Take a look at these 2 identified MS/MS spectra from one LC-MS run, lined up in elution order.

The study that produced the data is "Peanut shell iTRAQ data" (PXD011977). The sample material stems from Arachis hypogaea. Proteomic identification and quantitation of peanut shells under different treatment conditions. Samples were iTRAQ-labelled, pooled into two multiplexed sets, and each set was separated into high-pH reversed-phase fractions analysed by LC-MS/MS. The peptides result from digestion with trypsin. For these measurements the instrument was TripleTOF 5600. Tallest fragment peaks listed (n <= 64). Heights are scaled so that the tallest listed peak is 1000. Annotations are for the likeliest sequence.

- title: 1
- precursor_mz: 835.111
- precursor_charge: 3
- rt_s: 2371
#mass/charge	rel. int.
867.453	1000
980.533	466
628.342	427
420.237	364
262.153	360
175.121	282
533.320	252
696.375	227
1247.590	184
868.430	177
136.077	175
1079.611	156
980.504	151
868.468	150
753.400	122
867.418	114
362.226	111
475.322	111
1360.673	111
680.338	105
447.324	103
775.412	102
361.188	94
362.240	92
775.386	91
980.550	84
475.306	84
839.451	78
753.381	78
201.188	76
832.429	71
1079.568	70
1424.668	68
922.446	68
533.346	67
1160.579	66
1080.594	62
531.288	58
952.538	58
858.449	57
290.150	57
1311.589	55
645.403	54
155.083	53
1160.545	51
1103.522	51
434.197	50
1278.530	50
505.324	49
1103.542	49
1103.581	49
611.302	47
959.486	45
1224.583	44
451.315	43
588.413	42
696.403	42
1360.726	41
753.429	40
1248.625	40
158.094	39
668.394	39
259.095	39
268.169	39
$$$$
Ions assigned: 175.121 -> y1; 290.150 -> y2; 361.188 -> y3; 531.288 -> y5; 628.342 -> y6; 775.412 -> y7; 922.446 -> y8; 1224.583 -> y12; 1311.589 -> y13; 1424.668 -> y14; 420.237 -> b1; 533.320 -> b2; 696.375 -> b3; 753.400 -> b4; 867.453 -> b5; 980.533 -> b6; 1079.611 -> b7; 158.094 -> y1-NH3; 858.449 -> y8-CH4SO; 1103.542 -> y11-CH4SO; 753.381 -> y15-H2O++; 867.418 -> y17-NH3++; 505.324 -> a2; 668.394 -> a3; 839.451 -> a5; 952.538 -> a6; 155.083 -> internal PG; 136.077 -> immonium Y
Putative peptide: [iTRAQ8plex]-DLYGNIVLSGGSTM[Oxidation]FPGIADR
Confidence: high, 99%

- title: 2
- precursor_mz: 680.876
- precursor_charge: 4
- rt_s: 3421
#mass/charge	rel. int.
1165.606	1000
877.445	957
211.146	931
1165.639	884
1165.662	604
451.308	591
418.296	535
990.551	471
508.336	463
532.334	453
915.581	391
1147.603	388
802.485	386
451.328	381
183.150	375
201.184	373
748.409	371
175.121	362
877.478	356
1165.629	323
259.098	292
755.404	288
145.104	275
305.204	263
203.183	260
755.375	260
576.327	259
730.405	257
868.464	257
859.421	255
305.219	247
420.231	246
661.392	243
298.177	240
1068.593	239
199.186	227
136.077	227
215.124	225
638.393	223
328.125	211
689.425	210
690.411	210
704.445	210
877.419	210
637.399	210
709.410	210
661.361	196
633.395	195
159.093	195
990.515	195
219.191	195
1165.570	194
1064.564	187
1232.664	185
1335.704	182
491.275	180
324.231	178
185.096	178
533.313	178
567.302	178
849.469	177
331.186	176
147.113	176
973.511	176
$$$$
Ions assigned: 175.121 -> y1; 755.375 -> y6; 868.464 -> y7; 491.275 -> y8++; 1068.593 -> y9; 1165.629 -> y10; 730.405 -> y19+++; 418.296 -> b1; 532.334 -> b2; 661.392 -> b3; 748.409 -> b4; 877.445 -> b5; 990.551 -> b6; 1232.664 -> b8; 1147.603 -> y10-H2O; 973.511 -> b6-NH3; 633.395 -> a3; 298.177 -> internal IPS
Putative peptide: [iTRAQ8plex]-LNESEIIEPLIPSILSNLEHR
Confidence: high, 99%